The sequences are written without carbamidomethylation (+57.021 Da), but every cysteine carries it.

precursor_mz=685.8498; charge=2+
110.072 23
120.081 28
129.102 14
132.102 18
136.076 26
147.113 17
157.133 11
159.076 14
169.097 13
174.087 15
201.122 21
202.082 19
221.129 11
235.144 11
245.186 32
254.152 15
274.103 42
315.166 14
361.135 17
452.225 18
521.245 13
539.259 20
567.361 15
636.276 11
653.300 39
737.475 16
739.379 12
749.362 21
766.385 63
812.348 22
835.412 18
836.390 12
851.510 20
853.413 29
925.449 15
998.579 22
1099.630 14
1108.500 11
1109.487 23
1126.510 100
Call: NSLSHNLSTGDLL (0.99)
Mods: none | Formula: C57H95N17O22 | Calculated mass: 1369.6838 Da | Precursor mass error: +0.9 ppm | Intensity explained: 68% | Protein match: Aldehyde-alcohol dehydrogenase (adhE, A0AAX1K2M4) | Residues: 438-450 | Protein's organism: Streptococcus mutans | Neutral mass: 1369.685 Da | Peptide ends: one end was not made by the enzyme | Order taken from the database: N1-S2, S4-H5, T9-D11
Annotated peaks: 110.072 (H immonium) | 132.102 (y1) | 159.076 (internal-TG) | 174.087 (a2) | 201.122 (internal-SL) | 202.082 (b2) | 245.186 (y2) | 274.103 (internal-TGD) | 315.166 (b3) | 361.135 (internal-STGD) | 452.225 (internal-LSHN) | 521.245 (b5-H2O) | 539.259 (b5) | 636.276 (b6-NH3) | 653.300 (b6) | 749.362 (b7-NH3) | 766.385 (b7) | 835.412 (b8-H2O) | 836.390 (b8-NH3) | 853.413 (b8) | 1108.500 (b11-H2O) | 1109.487 (b11-NH3) | 1126.510 (b11)

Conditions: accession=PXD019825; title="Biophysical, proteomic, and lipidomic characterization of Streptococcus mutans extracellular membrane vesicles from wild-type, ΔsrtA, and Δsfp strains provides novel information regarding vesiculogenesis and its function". The sample was prepared from Streptococcus mutans serotype C. Experimental condition: material: cytoplasmic membrane; medium: Terleckyj defined medium; genotype: srtA deletion. The peptides come from proteins digested with trypsin. Run on Q Exactive HF.